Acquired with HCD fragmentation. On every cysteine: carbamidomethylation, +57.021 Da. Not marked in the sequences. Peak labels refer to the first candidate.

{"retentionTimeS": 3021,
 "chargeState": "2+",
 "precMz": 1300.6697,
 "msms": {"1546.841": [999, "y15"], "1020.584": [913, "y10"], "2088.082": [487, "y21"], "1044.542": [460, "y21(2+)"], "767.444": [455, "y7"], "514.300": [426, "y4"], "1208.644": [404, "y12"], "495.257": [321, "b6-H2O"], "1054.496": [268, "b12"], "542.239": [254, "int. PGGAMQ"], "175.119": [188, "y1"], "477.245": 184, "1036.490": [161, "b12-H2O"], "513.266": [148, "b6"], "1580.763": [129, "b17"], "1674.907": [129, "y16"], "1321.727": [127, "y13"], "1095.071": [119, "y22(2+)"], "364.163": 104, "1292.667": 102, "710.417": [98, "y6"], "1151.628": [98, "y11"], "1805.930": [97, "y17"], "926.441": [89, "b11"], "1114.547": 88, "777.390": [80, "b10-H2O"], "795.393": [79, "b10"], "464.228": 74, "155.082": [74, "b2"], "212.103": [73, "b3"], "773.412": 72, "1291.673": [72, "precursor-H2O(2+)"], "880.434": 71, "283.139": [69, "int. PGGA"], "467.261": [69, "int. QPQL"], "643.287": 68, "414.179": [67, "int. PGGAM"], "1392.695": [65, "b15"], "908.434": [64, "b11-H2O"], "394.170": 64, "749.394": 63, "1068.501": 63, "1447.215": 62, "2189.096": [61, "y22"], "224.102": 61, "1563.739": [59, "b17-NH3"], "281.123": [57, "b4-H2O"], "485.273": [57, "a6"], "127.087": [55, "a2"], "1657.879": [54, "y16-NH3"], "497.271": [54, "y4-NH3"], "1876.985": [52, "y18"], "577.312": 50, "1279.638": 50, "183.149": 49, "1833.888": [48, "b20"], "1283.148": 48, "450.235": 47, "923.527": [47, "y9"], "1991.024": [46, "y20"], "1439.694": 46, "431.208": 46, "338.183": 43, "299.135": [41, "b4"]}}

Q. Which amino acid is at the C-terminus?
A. Arginine, symbol R.

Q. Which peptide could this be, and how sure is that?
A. GPGSLTPGGAMQPQLGMPGVGPVPLER
How sure: 99%
Lower-ranked matches: none

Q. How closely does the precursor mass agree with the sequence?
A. Using the theoretical m/z of 1300.6698, one obtains an error of -0.1 ppm.

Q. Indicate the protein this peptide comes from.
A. Cleavage stimulation factor subunit 2 tau variant (CSTF2T, Q9H0L4), residues 276 to 302.